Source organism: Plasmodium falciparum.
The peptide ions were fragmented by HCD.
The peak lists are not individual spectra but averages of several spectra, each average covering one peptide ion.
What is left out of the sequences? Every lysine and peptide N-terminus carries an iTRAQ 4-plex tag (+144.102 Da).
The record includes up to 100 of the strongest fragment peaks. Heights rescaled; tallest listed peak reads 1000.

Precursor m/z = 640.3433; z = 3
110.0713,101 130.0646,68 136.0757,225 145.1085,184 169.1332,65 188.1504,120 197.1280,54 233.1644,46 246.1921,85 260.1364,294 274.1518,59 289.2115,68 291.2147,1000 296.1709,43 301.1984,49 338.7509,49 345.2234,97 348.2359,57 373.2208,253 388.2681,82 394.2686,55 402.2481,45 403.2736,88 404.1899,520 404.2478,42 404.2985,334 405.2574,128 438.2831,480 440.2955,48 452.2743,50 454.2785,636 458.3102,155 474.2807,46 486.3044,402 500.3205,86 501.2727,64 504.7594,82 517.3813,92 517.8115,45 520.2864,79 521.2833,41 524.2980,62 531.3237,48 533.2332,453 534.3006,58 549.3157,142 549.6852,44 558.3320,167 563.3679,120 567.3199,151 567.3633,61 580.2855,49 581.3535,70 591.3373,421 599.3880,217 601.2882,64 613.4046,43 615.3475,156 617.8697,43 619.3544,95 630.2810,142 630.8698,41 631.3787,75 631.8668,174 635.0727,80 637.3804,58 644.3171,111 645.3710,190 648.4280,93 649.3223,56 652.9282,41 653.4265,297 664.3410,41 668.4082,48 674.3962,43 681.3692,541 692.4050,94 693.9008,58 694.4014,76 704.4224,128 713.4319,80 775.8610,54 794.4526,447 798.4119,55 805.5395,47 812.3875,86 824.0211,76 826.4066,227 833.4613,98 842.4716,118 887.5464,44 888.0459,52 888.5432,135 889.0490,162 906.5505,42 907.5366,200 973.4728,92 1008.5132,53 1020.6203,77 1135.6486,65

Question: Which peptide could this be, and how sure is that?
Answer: GSDEPPVFLEIHYK - 99%

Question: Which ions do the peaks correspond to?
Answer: imm. H (110.0713); imm. Y (136.0757); whole tag (145.1085); y1 (291.2147); y3^2 (296.1709); b3 (404.1899); y2 (454.2785); b4 (533.2332); y3 (591.3373); b5 (630.2810); y9^2 (645.3710); y10^2 (693.9008); y10^2 isotope (694.4014); y4 (704.4224); a7 (798.4119); b7 (826.4066); y5 (833.4613); b8 (973.4728)